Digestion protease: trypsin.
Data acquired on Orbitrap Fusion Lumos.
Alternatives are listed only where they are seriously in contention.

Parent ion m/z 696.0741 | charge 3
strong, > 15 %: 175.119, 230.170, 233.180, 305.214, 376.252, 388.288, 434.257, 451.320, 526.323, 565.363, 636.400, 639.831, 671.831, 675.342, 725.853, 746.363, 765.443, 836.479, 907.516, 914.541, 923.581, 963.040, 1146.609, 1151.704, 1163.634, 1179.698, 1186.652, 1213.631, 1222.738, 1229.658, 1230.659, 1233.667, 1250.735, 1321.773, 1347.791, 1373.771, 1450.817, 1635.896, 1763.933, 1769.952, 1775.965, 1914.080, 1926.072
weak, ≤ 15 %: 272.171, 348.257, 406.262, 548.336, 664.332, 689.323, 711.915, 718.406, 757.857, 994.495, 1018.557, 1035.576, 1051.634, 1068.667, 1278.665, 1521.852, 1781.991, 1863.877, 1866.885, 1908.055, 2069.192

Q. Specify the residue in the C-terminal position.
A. K, that is, lysine.

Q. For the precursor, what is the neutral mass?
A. 2085.200 Da, the result of (m/z minus 1.00728) times 3.

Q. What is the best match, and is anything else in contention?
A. [+304.2071]-AK[+304.2071]DQQAAEANK[+304.2071], probability 99%

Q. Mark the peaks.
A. b3 at 923.581, y3 at 636.400, b5 at 1179.698, y1 at 451.320, b6 at 1250.735, tag ion at 305.214, b8 at 1450.817, y4 at 765.443, y5 at 836.479, y2 at 565.363, y9(2+) at 639.831, b7 at 1321.773, y6 at 907.516, b1 at 376.252, a5 at 1151.704, y8 at 1163.634, b4(2+) at 526.323, y8-17 at 1146.609, a6 at 1222.738, b10 at 1635.896, y7-17 at 1018.557, a1 at 348.257, y7 at 1035.576, y9 at 1278.665, b9 at 1521.852, b4 at 1051.634, y2-17 at 548.336

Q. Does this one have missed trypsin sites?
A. The chain stayed uncut after K2, which makes 1.

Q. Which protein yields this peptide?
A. Ankyrin repeat and KH domain containing 1 (Ankhd1, E9PUR0), residues 1419 to 1429 (not unique: other genes encoding it, 1).

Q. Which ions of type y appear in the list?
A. y1, y2, y3, y4, y5, y6, y7, y8 and y9.